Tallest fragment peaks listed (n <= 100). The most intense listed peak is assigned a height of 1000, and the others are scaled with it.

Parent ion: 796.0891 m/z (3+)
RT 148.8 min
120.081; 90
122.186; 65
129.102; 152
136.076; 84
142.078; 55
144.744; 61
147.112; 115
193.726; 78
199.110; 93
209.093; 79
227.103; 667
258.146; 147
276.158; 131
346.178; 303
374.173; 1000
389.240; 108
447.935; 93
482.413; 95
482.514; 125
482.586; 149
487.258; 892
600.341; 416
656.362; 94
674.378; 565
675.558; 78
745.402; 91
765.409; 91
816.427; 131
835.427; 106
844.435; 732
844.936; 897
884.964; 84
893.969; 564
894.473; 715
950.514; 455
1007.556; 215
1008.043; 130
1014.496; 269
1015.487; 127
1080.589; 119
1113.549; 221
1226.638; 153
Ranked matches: {"(fo)-TPFLLVGTQIDLRDDPSTIEK": "fairly confident, 90%"}
PTMs: formylation on the N-terminus; Matched intensity: 80%; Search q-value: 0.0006; Precursor neutral mass: 2385.245 Da; Order not fixed by the main ion series: T1-P2, G7-T8, Q9-D15, P16-T18
Matched peaks: 147.112: y1 +K | 276.158: y2 +E | 389.240: y3 +I | 674.378: y6 +PST | 765.409: y13++ | 844.435: y15++ +GT | 893.969: y16++ +V | 950.514: y17++ +L | 1080.589: y19++ +FL | 227.103: b2 +(fo)-TP | 374.173: b3 +F | 487.258: b4 +L | 600.341: b5 +L | 129.102: y1-H2O | 258.146: y2-H2O | 656.362: y6-H2O | 835.427: y15-H2O++ | 884.964: y16-H2O++ | 209.093: b2-H2O | 199.110: a2 | 346.178: a3 | 120.081: immonium F | 844.936: y15++ 13C | 894.473: y16++ 13C

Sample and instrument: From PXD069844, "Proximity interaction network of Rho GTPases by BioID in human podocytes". Taxonomy: Homo sapiens. Digestion: trypsin. Spectrometer: Orbitrap Fusion.